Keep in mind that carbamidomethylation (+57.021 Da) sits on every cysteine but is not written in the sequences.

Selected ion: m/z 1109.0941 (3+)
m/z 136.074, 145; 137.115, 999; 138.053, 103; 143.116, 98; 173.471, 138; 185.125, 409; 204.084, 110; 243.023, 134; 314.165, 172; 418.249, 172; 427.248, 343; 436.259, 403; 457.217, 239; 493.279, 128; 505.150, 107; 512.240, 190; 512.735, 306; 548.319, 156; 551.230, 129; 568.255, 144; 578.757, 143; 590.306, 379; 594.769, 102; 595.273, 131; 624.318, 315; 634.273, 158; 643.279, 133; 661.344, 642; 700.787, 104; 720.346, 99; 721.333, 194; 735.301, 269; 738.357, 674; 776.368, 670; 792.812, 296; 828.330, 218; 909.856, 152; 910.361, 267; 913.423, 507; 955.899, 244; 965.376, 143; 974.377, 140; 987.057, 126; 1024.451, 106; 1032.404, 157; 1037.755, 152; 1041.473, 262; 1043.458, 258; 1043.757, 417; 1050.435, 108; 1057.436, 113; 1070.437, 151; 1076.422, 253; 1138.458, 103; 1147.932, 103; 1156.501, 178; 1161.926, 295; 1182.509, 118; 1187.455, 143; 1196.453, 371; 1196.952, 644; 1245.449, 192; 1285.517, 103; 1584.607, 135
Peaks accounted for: 185.125 y1 +R[+10.0083]; 314.165 y2 +E; 427.248 y3 +L; 590.306 y4 +Y; 661.344 y5 +A; 776.368 y6 +D; 913.423 y7 +H; 457.217 y7^2+; 1041.473 y8 +Q; 1156.501 y9 +D; 578.757 y9^2+; 643.279 y10^2+ +E; 700.787 y11^2+ +D; 436.259 b4; 493.279 b5 +G; 624.318 b6 +M; 738.357 b7 +N; 1024.451 y8-NH3; 512.240 y8-H2O^2+; 512.735 y8-NH3^2+; 634.273 y10-H2O^2+; 735.301 y12-H3PO4^2+; 1584.607 y13-H3PO4; 792.812 y13-H3PO4^2+; 828.330 y14-H3PO4^2+; 909.856 y15-H3PO4^2+; 974.377 y16-H3PO4^2+; 1245.449 y20-H3PO4^2+; 418.249 b4-H2O; 720.346 b7-H2O; 721.333 b7-NH3; 1182.509 b11-H3PO4; 143.116 a2; 1076.422 p-H3PO4^3+; 136.074 imm(Y); 910.361 y15-H3PO4^2+ 13C
Best hit: GLK[+8.0142]EGMNPS[+79.9663]YDEYADS[+79.9663]DEDQHDAYLER[+10.0083] (confident, 98%)
Theoretical neutral mass: 3324.2598 Da
Precursor error: +0.2 ppm
Explained intensity: 61%
Protein: FACT complex subunit SSRP1 (SSRP1, Q08945)
Protein's organism: Homo sapiens
Neutral mass: 3324.260 Da

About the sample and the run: This one is from Homo sapiens. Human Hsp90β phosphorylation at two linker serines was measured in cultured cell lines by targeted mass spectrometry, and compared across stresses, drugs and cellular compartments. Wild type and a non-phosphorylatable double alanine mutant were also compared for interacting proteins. Run on Orbitrap Fusion.